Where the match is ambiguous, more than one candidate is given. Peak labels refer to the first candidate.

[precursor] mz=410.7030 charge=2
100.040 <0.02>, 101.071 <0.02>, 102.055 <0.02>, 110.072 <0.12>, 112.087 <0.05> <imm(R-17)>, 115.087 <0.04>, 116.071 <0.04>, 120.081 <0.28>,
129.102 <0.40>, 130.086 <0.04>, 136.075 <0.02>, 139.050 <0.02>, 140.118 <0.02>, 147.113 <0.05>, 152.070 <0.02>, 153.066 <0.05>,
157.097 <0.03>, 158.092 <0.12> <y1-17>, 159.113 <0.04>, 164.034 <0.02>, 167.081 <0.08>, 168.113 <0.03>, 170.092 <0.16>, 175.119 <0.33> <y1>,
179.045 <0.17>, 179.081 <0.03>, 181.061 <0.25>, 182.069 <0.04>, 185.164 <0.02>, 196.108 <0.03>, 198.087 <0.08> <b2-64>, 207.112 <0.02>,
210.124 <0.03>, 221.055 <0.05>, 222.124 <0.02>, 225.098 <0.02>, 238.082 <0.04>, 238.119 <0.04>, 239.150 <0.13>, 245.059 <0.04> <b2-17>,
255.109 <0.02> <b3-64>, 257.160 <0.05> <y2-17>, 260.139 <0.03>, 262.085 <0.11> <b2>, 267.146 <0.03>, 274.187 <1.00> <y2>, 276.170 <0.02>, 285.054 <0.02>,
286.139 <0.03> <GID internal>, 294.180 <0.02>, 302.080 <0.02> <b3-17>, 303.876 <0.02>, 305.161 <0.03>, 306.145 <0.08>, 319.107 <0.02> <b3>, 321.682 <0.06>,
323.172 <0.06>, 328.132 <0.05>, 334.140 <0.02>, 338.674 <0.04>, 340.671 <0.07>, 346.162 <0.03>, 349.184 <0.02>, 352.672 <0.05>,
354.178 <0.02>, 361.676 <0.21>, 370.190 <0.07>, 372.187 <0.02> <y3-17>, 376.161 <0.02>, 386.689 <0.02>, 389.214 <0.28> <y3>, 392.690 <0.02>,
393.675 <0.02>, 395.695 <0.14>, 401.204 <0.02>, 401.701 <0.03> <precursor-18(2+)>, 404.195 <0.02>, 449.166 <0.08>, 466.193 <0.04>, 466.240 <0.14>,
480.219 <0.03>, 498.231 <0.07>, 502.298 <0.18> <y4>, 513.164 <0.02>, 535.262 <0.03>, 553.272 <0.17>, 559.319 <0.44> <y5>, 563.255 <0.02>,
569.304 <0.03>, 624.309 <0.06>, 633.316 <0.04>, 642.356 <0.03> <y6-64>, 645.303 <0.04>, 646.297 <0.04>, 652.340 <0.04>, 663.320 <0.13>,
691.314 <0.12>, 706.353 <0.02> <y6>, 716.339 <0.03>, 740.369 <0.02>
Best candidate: NM(ox)GIDVR (prob. 99%)
PTMs: oxidation on M2
Theoretical neutral mass: 819.3909 Da
Explained intensity: 38%
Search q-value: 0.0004
Protein match: Protein arginine methyltransferase NDUFAF7, mitochondrial (NDUFAF7, Q7L592)
Residues: 362-368
Taxon: Homo sapiens
Residues the ladder does not order: none

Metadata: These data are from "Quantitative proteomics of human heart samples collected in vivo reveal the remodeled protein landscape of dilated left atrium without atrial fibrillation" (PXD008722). The biological material was derived from Homo sapiens. Enzyme: trypsin. Fragment spectra were generated by HCD and measured on Q Exactive.